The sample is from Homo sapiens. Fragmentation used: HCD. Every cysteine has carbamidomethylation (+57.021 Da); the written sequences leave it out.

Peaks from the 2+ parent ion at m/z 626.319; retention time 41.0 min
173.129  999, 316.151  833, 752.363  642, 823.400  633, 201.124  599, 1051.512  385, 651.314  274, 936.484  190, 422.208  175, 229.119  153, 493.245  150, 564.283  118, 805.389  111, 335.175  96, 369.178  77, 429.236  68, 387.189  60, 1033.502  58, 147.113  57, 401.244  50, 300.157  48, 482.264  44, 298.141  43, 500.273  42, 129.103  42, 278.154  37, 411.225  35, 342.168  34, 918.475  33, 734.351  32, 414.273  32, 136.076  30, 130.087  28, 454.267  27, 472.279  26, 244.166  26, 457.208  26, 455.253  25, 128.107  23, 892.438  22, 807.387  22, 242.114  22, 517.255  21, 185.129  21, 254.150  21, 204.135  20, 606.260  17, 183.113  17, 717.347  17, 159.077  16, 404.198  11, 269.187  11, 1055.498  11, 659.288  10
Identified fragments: y1 (147.113), y2 (278.154), y3 (335.175), y4 (422.208), y5 (493.245), y6 (564.283), y7 (651.314), y8 (752.363), y9 (823.400), y10 (936.484), y11 (1051.512), b2 (201.124), b3 (316.151), b4 (429.236), b5 (500.273), y1-H2O (129.103), y1-NH3 (130.087), y4-H2O (404.198), y8-H2O (734.351), y9-H2O (805.389), y10-H2O (918.475), y11-H2O (1033.502), y11-H2O^2 (517.255), b2-H2O (183.113), b3-H2O (298.141), b4-H2O (411.225), b5-H2O (482.264), a2 (173.129), a5 (472.279), internal SA (159.077), internal LA (185.129), internal LD (229.119), internal DLA (300.157)
Candidates:
  SLDLATSAASGMK: 99%
PTMs: none
Molecular formula: C51H90N14O20S
From protein: Protocadherin-12 (PCDH12, Q9NPG4)
Protein positions: 1147-1159
Protein's organism: Homo sapiens
Order not fixed by the main ion series: S1-L2